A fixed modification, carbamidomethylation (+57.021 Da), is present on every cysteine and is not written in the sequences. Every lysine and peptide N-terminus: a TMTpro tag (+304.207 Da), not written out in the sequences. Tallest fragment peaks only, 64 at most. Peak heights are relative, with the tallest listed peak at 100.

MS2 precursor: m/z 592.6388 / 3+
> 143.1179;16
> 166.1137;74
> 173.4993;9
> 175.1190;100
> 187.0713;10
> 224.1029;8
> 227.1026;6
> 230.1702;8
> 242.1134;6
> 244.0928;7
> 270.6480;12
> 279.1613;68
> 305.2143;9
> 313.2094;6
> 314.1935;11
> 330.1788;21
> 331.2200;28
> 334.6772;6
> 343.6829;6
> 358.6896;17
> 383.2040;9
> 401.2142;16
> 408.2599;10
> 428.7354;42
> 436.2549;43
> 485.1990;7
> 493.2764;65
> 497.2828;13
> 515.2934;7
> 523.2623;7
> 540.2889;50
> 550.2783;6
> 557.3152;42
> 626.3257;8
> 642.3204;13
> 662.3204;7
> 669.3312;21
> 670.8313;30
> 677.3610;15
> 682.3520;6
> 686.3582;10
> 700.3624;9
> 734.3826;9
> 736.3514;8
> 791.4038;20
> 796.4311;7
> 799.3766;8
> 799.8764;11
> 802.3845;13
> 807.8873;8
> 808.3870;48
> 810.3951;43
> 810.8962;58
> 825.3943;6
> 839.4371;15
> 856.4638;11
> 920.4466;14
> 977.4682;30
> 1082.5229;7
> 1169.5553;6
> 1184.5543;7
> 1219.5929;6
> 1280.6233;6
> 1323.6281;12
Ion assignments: 175.1190 = y1 +R; 331.2200 = y2 +R; 166.1137 = y2++; 557.3152 = y4 +PE; 279.1613 = y4++; 686.3582 = y5 +E; 343.6829 = y5++; 856.4638 = y7 +GI; 428.7354 = y7++; 550.2783 = y10++ +GGE; 642.3204 = y12++ +PS; 670.8313 = y13++ +G; 436.2549 = b1 +M; 493.2764 = b2 +G; 677.3610 = b4 +PS; 734.3826 = b5 +G; 791.4038 = b6 +G; 920.4466 = b7 +E; 977.4682 = b8 +G; 1219.5929 = b10 +IE; 313.2094 = y2-H2O; 314.1935 = y2-NH3; 540.2889 = y4-NH3; 270.6480 = y4-NH3++; 669.3312 = y5-NH3; 334.6772 = y5-H2O++; 839.4371 = y7-NH3; 1082.5229 = y10-NH3; 1169.5553 = y11-NH3; 1323.6281 = y13-NH3; 662.3204 = y13-NH3++; 408.2599 = a1; 187.0713 = internal-GE; 224.1029 = internal-GPS-H2O; 227.1026 = internal-EP; 242.1134 = internal-GPS; 244.0928 = internal-GGE; 383.2040 = internal-PER; 485.1990 = internal-PSGGEG; 305.2143 = whole tag
Candidate: MGPSGGEGIEPERR - very strong
PTMs: only the fixed ones
Formula: C67[13C]7H123N21[15N]2O25S
Monoisotopic mass: 1774.8957 Da
Precursor mass error: -0.6 ppm
Intensity explained: 71%
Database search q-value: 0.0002
Protein's organism: Rattus norvegicus
Observed mass: 1774.895 Da
Residues the ladder does not order: P3-S4, P11-E12

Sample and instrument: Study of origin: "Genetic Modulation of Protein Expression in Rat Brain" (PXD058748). Organism: Rattus norvegicus. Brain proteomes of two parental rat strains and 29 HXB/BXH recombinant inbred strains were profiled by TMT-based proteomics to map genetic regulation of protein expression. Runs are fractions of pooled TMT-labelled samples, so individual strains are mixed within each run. Conditions of this sample: material: whole brain. The protease here was trypsin. Fragment spectra were generated by HCD and measured on Orbitrap Fusion.